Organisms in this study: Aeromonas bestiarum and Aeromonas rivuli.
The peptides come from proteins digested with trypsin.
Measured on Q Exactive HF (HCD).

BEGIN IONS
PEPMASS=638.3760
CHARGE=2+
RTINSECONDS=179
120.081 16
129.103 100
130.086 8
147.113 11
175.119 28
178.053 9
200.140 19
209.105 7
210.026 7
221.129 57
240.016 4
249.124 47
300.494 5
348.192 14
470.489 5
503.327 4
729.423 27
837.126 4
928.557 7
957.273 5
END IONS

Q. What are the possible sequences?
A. TFVAKPETVKR
Confidence in the match: high

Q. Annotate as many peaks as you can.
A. 120.081 immonium F; 175.119 y(1); 200.140 AK internal; 221.129 a(2); 249.124 b(2); 348.192 b(3); 503.327 y(4); 729.423 y(6); 928.557 y(8)